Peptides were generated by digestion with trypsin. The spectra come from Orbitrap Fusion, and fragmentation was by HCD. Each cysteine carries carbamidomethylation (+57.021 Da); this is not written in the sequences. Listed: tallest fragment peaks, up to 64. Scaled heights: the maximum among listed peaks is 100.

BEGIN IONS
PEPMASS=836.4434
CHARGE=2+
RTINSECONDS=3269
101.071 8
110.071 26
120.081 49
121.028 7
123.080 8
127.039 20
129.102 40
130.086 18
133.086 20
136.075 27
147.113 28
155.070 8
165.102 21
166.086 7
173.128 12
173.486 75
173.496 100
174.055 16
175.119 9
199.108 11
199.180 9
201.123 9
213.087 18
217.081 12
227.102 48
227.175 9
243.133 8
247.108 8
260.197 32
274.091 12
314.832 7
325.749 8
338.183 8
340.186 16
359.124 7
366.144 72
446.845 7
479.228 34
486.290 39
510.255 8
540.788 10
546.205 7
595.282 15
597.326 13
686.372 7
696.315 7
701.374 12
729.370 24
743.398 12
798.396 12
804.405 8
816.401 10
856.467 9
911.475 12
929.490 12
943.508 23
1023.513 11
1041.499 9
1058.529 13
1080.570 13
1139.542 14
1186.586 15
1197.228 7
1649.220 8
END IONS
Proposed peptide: FW(+31.99)LLHSIEQPEIK
P(correct): 90%
Modifications: dioxidation on W2 | Formula: C79H118N18O22 | Mass error: +3.3 ppm | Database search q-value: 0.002 | Residues whose order the peaks leave open: F1-W2, P10-E11
Labelled peaks: 101.071 is Imm-Q; 110.071 is Imm-H; 120.081 is Imm-F; 129.102 is y1-H2O; 130.086 is y1-NH3; 147.113 is y1; 173.128 is internal-SI-CO; 199.108 is internal-PE-CO; 199.180 is internal-LL-CO; 201.123 is internal-SI; 227.102 is internal-PE; 227.175 is internal-LL; 243.133 is internal-IE; 260.197 is y2; 338.183 is internal-LHS; 340.186 is internal-PEI; 366.144 is b2; 479.228 is b3; 486.290 is y4; 540.788 is y9^2+; 597.326 is y10^2+; 701.374 is a5; 729.370 is b5; 743.398 is y6; 798.396 is b6-H2O; 816.401 is b6; 856.467 is y7; 911.475 is b7-H2O; 929.490 is b7; 943.508 is y8; 1058.529 is b8; 1080.570 is y9; 1186.586 is b9